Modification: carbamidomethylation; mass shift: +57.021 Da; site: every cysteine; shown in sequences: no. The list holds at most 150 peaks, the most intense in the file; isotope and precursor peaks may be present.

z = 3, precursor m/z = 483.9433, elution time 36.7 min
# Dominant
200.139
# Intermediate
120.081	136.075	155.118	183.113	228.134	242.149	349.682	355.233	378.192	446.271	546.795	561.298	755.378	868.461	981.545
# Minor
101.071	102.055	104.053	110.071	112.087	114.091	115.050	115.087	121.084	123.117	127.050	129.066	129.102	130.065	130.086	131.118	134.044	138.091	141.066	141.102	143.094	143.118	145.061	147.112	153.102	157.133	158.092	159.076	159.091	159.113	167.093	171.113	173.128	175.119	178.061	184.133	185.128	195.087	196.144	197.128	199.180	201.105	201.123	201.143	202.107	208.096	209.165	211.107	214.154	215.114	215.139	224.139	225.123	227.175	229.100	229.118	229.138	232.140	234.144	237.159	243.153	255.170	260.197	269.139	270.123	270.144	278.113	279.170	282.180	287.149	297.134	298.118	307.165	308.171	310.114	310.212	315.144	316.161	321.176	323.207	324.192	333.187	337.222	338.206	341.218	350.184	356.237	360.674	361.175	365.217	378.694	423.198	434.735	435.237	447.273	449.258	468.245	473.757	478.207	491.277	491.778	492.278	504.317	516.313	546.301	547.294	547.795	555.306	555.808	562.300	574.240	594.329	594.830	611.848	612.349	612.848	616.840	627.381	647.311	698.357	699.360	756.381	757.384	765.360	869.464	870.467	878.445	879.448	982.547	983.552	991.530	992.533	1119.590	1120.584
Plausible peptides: {"NLLQIIGHDITGR": "very high, 99%"}
Mods: none
Elemental formula: C63H108N20O19
Calculated mass: 1448.8100 Da
Backbone bonds with an ion: 11 of 12
Protein: Methanogen output domain 1-containing protein (HA285_02150, A0A7J4MUI4)
Position in protein: 235-247
Taxon: Methanothermobacter thermautotrophicus
Neutral mass: 1448.808 Da
Annotation: [(101.07, "imm. Q"), (110.07, "imm. H"), (112.09, "imm. R-NH3"), (141.07, "internal TG-H2O"), (143.12, "internal IG-CO"), (158.09, "y1-NH3+"), (159.08, "internal TG"), (167.09, "internal GH-CO"), (171.11, "internal IG"), (175.12, "y1+"), (195.09, "internal GH"), (197.13, "internal IT-H2O"), (199.18, "internal LL-CO"), (200.14, "a2+"), (201.12, "internal DI-CO"), (201.14, "a2+ iso1"), (211.11, "b2-NH3+"), (214.15, "internal LQ-CO"), (215.11, "y2-NH3+"), (215.14, "internal IT"), (227.18, "internal LL"), (228.13, "b2+"), (229.12, "internal DI"), (229.14, "b2+ iso1"), (232.14, "y2+"), (242.15, "internal LQ"), (243.15, "internal LQ iso1"), (308.17, "internal IGH"), (310.11, "internal GHD"), (316.16, "y3-NH3+"), (323.21, "b3-H2O+"), (324.19, "b3-NH3+"), (333.19, "y3+"), (341.22, "b3+"), (349.68, "y6++"), (350.18, "y6++ iso1"), (355.23, "internal LLQ"), (356.24, "internal LLQ iso1"), (378.19, "y7++"), (378.69, "y7++ iso1"), (423.20, "internal IGHD"), (434.74, "y8++"), (435.24, "y8++ iso1"), (446.27, "y4+"), (447.27, "y4+ iso1"), (491.28, "y9++"), (491.78, "y9++ iso1"), (492.28, "y9++ iso2"), (546.30, "y10-H2O++"), (546.80, "y10-NH3++"), (547.29, "y10-NH3++ iso1"), (547.80, "y10-NH3++ iso2"), (555.31, "y10++"), (555.81, "y10++ iso1"), (561.30, "y5+"), (562.30, "y5+ iso1"), (611.85, "y11++"), (612.35, "y11++ iso1"), (612.85, "y11++ iso2"), (698.36, "y6+"), (699.36, "y6+ iso1"), (755.38, "y7+"), (756.38, "y7+ iso1"), (757.38, "y7+ iso2"), (868.46, "y8+"), (869.46, "y8+ iso1"), (870.47, "y8+ iso2"), (981.55, "y9+"), (982.55, "y9+ iso1"), (983.55, "y9+ iso2")]

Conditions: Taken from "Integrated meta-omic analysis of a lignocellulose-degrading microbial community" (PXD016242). Proteolysis was carried out with trypsin. Fragment spectra were generated by HCD and measured on Q Exactive.